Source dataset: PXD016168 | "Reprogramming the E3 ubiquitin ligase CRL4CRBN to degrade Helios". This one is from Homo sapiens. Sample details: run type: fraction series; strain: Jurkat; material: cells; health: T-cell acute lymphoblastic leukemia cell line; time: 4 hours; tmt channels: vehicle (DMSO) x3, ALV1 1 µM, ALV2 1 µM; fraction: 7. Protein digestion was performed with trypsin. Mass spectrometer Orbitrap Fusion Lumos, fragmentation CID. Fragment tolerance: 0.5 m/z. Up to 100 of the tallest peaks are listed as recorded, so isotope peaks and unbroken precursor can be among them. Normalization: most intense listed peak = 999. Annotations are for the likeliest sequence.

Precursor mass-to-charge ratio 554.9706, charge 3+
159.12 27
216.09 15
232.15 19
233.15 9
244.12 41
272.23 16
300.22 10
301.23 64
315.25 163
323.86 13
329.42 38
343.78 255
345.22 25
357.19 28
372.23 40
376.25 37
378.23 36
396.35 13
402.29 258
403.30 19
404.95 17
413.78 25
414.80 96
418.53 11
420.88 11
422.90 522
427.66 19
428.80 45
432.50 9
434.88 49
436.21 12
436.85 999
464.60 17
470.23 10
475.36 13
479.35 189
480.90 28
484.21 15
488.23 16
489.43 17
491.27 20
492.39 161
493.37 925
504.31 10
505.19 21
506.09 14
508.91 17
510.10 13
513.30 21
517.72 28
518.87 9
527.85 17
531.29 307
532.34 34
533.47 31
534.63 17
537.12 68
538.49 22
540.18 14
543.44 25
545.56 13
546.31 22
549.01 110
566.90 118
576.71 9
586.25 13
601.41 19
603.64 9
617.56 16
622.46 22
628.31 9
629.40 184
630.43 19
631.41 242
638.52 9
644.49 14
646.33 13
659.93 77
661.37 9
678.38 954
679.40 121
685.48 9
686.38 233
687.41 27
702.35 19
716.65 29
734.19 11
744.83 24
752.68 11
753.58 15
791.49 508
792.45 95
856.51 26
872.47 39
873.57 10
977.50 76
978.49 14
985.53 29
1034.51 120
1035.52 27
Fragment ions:
159.12  imm W
301.23  a1
315.25  b3²⁺
343.78  b4²⁺
345.22  y3
402.29  y4
403.30  y4 13C
436.85  b5²⁺
492.39  b2
493.37  b6²⁺
513.30  y5-H2O
517.72  y9²⁺
531.29  y5
532.34  y5 13C
549.01  parent-H2O³⁺
566.90  b7²⁺
622.46  b8-H2O²⁺
629.40  b3
630.43  b3 13C
631.41  b8²⁺
659.93  b9²⁺
678.38  y6
679.40  y6 13C
686.38  b4
687.41  b4 13C
716.65  b10²⁺
744.83  b11²⁺
791.49  y7
792.45  y7 13C
872.47  b5
873.57  b5 13C
977.50  y8
978.49  y8 13C
985.53  b6
1034.51  y9
1035.52  y9 13C
Sequences that fit:
1. [+229.1629]-VYHGWLFEGLGR (0.99)
Calculated mass: 1661.8881 Da | Precursor error: +1.1 ppm | Share of listed intensity explained: 76% | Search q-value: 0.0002 | Protein: Src-like-adapter (SLA, Q13239) | Observed mass: 1661.890 Da